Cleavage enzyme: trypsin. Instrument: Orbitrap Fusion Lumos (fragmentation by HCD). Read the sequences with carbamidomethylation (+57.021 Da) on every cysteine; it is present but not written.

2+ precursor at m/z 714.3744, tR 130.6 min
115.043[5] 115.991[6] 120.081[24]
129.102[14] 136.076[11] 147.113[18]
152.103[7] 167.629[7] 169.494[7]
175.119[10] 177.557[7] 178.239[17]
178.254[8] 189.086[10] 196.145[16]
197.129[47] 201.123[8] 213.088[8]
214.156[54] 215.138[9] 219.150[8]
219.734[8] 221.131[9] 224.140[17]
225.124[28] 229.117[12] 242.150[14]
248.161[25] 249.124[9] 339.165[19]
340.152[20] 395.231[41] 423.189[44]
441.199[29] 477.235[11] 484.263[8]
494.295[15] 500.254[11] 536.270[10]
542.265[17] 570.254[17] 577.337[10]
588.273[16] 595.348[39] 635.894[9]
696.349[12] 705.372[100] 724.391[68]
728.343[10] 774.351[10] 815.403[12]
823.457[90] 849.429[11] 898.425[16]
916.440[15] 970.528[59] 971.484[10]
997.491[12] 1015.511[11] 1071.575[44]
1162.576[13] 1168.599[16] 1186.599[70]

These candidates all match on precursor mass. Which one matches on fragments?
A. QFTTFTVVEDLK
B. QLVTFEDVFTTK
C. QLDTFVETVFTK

The answer is C. The b and y ion matches total 1 for A, 5 for B and 11 for C.

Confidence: secure
Matched peaks: 147.113: y1 +K; 248.161: y2 +T; 395.231: y3 +F; 494.295: y4 +V; 595.348: y5 +T; 724.391: y6 +E; 823.457: y7 +V; 970.528: y8 +F; 1071.575: y9 +T; 1186.599: y10 +D; 242.150: b2 +QL; 129.102: y1-H2O; 577.337: y5-H2O; 1168.599: y10-H2O; 224.140: b2-H2O; 225.124: b2-NH3; 339.165: b3-H2O; 340.152: b3-NH3; 441.199: b4-NH3; 588.273: b5-NH3; 815.403: b7-H2O; 916.440: b8-H2O; 1015.511: b9-H2O; 1162.576: b10-H2O; 214.156: a2; 705.372: precursor-H2O^2; 201.123: TV internal; 221.131: TF-CO internal; 229.117: LD internal; 249.124: TF internal; 477.235: LDTF internal; 120.081: imm. F